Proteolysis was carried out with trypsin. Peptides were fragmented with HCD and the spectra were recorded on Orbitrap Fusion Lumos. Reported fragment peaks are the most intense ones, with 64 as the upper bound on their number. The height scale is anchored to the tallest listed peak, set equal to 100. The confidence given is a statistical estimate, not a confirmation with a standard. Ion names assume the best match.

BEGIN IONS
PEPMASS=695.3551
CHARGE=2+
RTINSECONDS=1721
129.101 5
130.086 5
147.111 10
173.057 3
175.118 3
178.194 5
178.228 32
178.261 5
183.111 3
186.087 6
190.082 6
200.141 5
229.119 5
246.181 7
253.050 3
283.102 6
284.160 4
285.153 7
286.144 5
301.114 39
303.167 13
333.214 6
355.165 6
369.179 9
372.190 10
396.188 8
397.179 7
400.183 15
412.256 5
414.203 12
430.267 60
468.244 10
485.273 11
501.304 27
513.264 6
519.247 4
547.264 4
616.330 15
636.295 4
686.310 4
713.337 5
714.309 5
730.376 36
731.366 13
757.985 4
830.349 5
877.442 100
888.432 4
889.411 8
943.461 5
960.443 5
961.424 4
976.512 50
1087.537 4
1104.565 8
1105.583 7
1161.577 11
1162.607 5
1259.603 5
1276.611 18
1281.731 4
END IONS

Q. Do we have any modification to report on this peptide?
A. Yes. Modification list: deamidation on N2.

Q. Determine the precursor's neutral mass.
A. The m/z less the proton mass (1.00728), all multiplied by 2, is 1388.696 Da.

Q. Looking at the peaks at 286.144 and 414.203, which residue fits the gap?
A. The interval measures 128.059 and matches glutamine (Q), residue mass 128.059.

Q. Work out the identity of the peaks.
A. 147.111: y(1), 246.181: y(2), 333.214: y(3), 430.267: y(4), 501.304: y(5), 616.330: y(6), 730.376: y(7), 877.442: y(8), 976.512: y(9), 1104.565: y(10), 1161.577: y(11), 1276.611: y(12), 229.119: b(2), 286.144: b(3), 414.203: b(4), 513.264: b(5), 889.411: b(8), 960.443: b(9), 129.101: y(1)-H2O, 130.086: y(1)-NH3, 412.256: y(4)-H2O, 713.337: y(7)-NH3, 1087.537: y(10)-NH3, 1259.603: y(12)-NH3, 396.188: b(4)-H2O, 397.179: b(4)-NH3, 485.273: a(5), 173.057: N(deam)G internal, 186.087: GQ internal, 284.160: PSV internal, 301.114: N(deam)GQ internal, 400.183: N(deam)GQV internal

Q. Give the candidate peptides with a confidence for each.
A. LN(deam)GQVFNDAPSVK
Est. probability: 99%

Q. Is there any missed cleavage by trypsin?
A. Zero.

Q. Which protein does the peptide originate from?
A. Photosystem II CP47 reaction center protein (psbB, Q1XDG4, Pyropia yezoensis), residues 406 to 418.

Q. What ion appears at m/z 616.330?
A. Identity of m/z 616.330: y(6) - the last 6 residues (DAPSVK), charge 1+.

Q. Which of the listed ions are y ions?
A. y1, y2, y3, y4, y5, y6, y7, y8, y9, y10, y11 and y12.